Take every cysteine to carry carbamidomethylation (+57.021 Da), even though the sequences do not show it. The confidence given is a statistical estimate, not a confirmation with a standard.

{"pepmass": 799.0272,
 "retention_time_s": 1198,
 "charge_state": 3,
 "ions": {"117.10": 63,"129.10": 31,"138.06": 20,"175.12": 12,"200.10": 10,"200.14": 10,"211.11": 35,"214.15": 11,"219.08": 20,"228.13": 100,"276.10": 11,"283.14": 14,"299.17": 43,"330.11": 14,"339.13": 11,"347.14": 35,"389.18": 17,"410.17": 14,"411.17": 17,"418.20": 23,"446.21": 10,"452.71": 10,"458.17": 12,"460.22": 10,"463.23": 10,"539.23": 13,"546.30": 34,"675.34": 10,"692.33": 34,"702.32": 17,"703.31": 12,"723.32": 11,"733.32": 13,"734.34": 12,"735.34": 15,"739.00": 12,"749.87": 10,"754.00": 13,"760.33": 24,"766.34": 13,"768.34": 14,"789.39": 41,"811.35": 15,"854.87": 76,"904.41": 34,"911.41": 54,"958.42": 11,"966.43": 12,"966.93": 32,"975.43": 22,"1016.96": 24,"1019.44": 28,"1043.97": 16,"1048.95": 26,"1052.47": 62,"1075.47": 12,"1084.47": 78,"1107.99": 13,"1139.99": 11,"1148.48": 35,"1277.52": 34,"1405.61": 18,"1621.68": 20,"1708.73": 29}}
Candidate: VQAM(ox)QISSEKEEDDNEKRQD
Estimated probability: 99%
Theoretical neutral mass: 2394.0605 Da
Mass error: -0.3 ppm
Share of listed intensity explained: 70%
Bond coverage: 15 of 19
Residues whose order the peaks leave open: V1-Q2, S8-E9, R18-D20
Matched peaks: internal QA at 200.10, a2 at 200.14, b2-NH3 at 211.11, internal AM(ox) at 219.08, b2 at 228.13, internal M(ox)Q at 276.10, b3 at 299.17, internal QAM(ox) at 347.14, internal M(ox)QI at 389.18, y3 at 418.20, b4 at 446.21, y7^2 at 452.71, internal AM(ox)QI at 460.22, y4 at 546.30, y5 at 675.34, y11^2 at 703.31, y18^3 at 723.32, y6 at 789.39, y13^2 at 811.35, y14^2 at 854.87, y7 at 904.41, y15^2 at 911.41, y16-H2O^2 at 966.43, y16-NH3^2 at 966.93, y16^2 at 975.43, y17-CH4SO^2 at 1016.96, y8 at 1019.44, y17^2 at 1048.95, y18-CH4SO^2 at 1052.47, y18-H2O^2 at 1075.47, y18^2 at 1084.47, y19-NH3^2 at 1139.99, y9 at 1148.48, y10 at 1277.52, y11 at 1405.61, y13 at 1621.68, y14 at 1708.73

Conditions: Sampled organism(s): Homo sapiens. The spectra were recorded with HCD fragmentation.